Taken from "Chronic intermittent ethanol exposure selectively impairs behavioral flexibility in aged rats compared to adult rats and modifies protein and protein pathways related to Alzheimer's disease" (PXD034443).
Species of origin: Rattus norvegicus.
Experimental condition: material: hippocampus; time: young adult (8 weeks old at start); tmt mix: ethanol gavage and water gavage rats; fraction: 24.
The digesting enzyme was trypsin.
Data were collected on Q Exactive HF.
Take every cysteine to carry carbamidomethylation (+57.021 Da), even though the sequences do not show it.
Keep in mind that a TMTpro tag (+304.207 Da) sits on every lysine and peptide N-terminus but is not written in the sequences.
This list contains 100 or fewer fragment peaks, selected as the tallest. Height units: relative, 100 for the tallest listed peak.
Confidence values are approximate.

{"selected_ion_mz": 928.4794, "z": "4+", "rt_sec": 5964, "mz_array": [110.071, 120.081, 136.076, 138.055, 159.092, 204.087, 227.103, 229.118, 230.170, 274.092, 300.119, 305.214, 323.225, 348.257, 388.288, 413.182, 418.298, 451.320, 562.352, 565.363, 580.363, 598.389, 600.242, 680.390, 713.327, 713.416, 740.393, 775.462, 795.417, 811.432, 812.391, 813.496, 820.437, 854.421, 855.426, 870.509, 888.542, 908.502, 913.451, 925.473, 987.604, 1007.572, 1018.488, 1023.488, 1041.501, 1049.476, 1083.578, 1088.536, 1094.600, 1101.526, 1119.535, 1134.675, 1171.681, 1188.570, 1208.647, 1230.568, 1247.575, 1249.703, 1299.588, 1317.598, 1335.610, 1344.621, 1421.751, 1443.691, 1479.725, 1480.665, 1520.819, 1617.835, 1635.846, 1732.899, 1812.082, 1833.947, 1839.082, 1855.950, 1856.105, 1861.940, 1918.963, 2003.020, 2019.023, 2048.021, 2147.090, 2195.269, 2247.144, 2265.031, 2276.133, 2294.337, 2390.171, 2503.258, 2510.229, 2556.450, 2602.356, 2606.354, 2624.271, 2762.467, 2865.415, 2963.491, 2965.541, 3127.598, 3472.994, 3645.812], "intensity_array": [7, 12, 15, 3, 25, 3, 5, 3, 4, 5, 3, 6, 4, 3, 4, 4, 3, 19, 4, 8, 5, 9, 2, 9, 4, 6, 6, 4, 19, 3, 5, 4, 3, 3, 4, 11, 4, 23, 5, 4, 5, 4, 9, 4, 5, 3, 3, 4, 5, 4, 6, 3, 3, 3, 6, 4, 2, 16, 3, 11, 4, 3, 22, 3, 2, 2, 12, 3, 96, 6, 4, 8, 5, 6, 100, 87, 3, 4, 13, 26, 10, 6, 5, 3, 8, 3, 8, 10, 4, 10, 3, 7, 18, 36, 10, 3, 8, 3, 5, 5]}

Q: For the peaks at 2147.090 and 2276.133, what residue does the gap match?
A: Delta = 129.043; match: glutamate (E) (residue mass 129.043).

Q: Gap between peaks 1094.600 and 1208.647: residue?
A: A gap of 114.047 fits asparagine (N), residue mass 114.043.

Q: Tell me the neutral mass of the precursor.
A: The expression (m/z − 1.00728) × 4 evaluates to 3709.888 Da.

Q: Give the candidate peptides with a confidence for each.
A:
- RQWIVFDGDVDPEWVENLNSVLDDNK (confidence 99%)

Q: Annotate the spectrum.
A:
- y1 +K, 451.320
- y2 +N, 565.363
- y3 +D, 680.390
- y4 +D, 795.417
- y5 +L, 908.502
- y6 +V, 1007.572
- y7 +S, 1094.600
- y8 +N, 1208.647
- b4, 888.542
- b5 +V, 987.604
- b6 +F, 1134.675
- b7 +D, 1249.703
- b9 +GD, 1421.751
- b10 +V, 1520.819
- b11 +D, 1635.846
- b12 +P, 1732.899
- b13 +E, 1861.940
- b14 +W, 2048.021
- b15 +V, 2147.090
- b16 +E, 2276.133
- b17 +N, 2390.171
- b18 +L, 2503.258
- b11-H2O, 1617.835
- a13, 1833.947
- prec^2, 1855.950
- int(PE), 227.103
- int(VE), 229.118
- int(PEW), 413.182
- imm(F), 120.081
- imm(W), 159.092
- cleaved tag, 305.214

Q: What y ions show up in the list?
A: y1, y2, y3, y4, y5, y6, y7 and y8.

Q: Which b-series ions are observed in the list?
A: b4, b5, b6, b7, b9, b10, b11, b12, b13, b14, b15, b16, b17 and b18.